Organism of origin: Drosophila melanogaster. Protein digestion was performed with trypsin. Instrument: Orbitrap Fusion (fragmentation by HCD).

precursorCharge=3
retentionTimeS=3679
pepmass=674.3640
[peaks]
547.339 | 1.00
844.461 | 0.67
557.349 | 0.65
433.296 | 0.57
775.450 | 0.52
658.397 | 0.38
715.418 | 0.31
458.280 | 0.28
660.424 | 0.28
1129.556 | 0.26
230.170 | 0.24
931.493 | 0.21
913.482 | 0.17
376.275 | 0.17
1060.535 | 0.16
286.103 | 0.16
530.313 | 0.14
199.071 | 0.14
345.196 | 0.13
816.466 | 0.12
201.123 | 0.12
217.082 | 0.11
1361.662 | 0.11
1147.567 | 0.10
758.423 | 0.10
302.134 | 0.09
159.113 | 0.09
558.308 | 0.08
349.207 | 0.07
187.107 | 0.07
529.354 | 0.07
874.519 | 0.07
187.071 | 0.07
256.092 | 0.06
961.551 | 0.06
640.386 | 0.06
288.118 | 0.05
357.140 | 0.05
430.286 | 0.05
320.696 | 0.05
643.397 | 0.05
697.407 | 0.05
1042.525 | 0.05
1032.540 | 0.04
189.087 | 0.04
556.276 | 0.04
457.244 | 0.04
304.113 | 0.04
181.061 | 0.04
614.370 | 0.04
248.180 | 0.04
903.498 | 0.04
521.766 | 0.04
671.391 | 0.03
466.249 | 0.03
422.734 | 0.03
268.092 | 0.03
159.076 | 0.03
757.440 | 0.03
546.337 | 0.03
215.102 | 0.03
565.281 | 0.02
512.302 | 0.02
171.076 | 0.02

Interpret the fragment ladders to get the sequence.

Neutral precursor mass: 2020.070 Da, from m/z 674.3640 at charge 3+.

Starting from water plus a proton (19.018), the y series reads from the C-terminus:
y1 376.275: +357.257 = K(+229.16)
y2 433.296: +57.021 = G
y3 547.339: +114.043 = N
y4 660.424: +113.085 = L/I
y5 775.450: +115.026 = D
y6 874.519: +99.069 = V
y7 961.551: +87.032 = S
Gap from the last y ion to MH+: 1059.53 = a gap of unknown composition

b series read N-terminus first; origin at a proton (1.007):
b1 345.196: +344.189 = D with the terminal +229.16
b2 458.280: +113.084 = L/I
b3 557.349: +99.069 = V
b4 658.397: +101.048 = T
b5 715.418: +57.021 = G
b6 844.461: +129.043 = E
b7 931.493: +87.032 = S
b8 1060.535: +129.042 = E
b9 1147.567: +87.032 = S
b11 1361.662: +214.095 = possibly D + V

The matching sequence is (tmt)-DLVTGESESVDINGK(tmt), which has a calculated mass of 2020.073 Da. These steps cannot tell L from I.

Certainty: 0.99
Identified fragments:
  159.076 int TG
  159.113 int SV-CO
  187.071 int GE
  187.107 int SV
  189.087 int ES-CO
  199.071 int ES-H2O
  201.123 int VT
  215.102 int VD
  217.082 int ES
  230.170 cleaved tag
  286.103 int SES-H2O
  288.118 int TGE
  302.134 int SVD
  304.113 int SES
  345.196 b1+
  376.275 y1+
  430.286 a2+
  433.296 y2+
  458.280 b2+
  529.354 a3+
  530.313 y3-NH3+
  547.339 y3+
  557.349 b3+
  640.386 b4-H2O+
  643.397 y4-NH3+
  658.397 b4+
  660.424 y4+
  697.407 b5-H2O+
  715.418 b5+
  757.440 y5-H2O+
  758.423 y5-NH3+
  775.450 y5+
  816.466 a6+
  844.461 b6+
  874.519 y6+
  903.498 a7+
  913.482 b7-H2O+
  931.493 b7+
  961.551 y7+
  1032.540 a8+
  1042.525 b8-H2O+
  1060.535 b8+
  1129.556 b9-H2O+
  1147.567 b9+
  1361.662 b11+